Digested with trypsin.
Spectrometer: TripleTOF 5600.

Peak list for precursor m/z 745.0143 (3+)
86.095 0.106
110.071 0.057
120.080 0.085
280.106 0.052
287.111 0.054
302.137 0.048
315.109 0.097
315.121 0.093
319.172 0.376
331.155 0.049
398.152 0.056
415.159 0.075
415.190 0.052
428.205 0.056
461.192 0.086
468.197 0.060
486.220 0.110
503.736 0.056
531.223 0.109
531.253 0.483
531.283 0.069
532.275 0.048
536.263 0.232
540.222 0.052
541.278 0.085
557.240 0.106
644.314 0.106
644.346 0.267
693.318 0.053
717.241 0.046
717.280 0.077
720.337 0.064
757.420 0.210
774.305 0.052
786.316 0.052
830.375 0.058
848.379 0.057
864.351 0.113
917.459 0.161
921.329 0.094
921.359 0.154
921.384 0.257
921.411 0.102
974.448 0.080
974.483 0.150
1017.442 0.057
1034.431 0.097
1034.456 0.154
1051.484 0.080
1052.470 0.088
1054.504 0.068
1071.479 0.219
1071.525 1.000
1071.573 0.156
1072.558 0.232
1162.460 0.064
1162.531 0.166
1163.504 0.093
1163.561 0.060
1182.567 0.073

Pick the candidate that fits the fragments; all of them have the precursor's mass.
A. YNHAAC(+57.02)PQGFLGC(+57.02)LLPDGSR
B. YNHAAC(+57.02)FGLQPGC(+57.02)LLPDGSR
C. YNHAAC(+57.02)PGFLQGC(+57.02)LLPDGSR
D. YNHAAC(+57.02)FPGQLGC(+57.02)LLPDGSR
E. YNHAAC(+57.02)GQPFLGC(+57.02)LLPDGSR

B, that is, YNHAAC(+57.02)FGLQPGC(+57.02)LLPDGSR. Matched b and y ions by option: 8 for A, 15 for B, 8 for C, 9 for D and 9 for E.

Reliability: 0.99
Fragment assignments: imm. L/I (86.095) | imm. H (110.071) | imm. F (120.080) | y3 (319.172) | b3-NH3 (398.152) | b8++ (461.192) | b4-H2O (468.197) | y5 (531.253) | y10++ (536.263) | b5-NH3 (540.222) | b5 (557.240) | y6 (644.346) | b6 (717.280) | y7 (757.420) | y15-NH3++ (830.375) | b7 (864.351) | y8 (917.459) | b8 (921.359) | y9 (974.483) | b9-NH3 (1017.442) | b9 (1034.456) | y10-NH3 (1054.504) | y10 (1071.525) | b10 (1162.531) | y11-NH3 (1182.567)